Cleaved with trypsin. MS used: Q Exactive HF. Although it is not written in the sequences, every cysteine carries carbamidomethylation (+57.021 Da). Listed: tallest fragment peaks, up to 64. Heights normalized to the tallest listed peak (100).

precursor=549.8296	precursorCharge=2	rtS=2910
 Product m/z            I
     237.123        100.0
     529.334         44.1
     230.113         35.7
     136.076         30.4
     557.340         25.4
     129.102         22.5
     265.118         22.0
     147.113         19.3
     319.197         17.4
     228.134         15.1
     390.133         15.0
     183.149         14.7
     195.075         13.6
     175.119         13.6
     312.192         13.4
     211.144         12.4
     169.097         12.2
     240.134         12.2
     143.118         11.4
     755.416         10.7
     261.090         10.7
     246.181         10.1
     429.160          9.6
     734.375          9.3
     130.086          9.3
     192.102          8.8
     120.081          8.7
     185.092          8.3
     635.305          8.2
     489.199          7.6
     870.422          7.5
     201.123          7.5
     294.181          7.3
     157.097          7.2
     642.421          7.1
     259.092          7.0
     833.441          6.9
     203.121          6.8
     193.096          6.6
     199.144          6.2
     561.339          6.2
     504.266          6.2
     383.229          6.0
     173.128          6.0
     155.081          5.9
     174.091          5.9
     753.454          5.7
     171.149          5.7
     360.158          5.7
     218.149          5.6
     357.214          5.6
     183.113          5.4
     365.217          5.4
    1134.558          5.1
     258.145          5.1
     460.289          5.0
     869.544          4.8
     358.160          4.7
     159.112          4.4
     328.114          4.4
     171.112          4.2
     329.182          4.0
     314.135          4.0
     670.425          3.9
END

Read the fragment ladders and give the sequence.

With m/z 549.8296 and charge 2+, the precursor has a neutral mass of 1097.645 Da.

Series: y; read from: C-terminus; start: water plus a proton (19.018):
y1 147.113: +128.095 = K
y2 218.149: +71.036 = A
y3 319.197: +101.048 = T
y5 529.334: +210.137 = a gap consistent with L/I + P
y6 642.421: +113.087 = L/I
y8 869.544: +227.123 = a gap consistent with A + R, or L/I + N, or Q + V
Remainder from the last y ion to MH+: 229.11 = a gap consistent with Q + T

b ladder as read from the N-terminus, with a proton (1.007) as the base:
b2 230.113: +229.106 = a gap consistent with Q + T
b3 329.182: +99.069 = V

Joining the ladders at b 329.182 and y 642.421: 128.06 = Q

So far the sequence reads [229.106 Da]VQL[210.137 Da]TAK, with masses in place of the unread parts. Leu and Ile weigh the same, so both are written L.

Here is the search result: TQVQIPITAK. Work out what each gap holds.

- TQ: calculated 229.106, observed 229.106
- PI: calculated 210.137, observed 210.137
Its calculated mass is 1097.644 Da, and the precursor gives 1097.645.

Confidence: 0.99
Fragment ions: 129.102: y1-H2O, 130.086: y1-NH3, 147.113: y1, 201.123: y2-NH3, 218.149: y2, 230.113: b2, 294.181: int. PIT-H2O, 312.192: int. PIT, 319.197: y3, 329.182: b3, 383.229: int. PITA, 529.334: y5, 642.421: y6, 753.454: y7-NH3, 869.544: y8
Probably co-isolated: TYVVMEEVK/2 at m/z 549.28, with 246.181: y2, 265.118: b2, 504.266: y4, 635.305: y5, 734.375: y6, 833.441: y7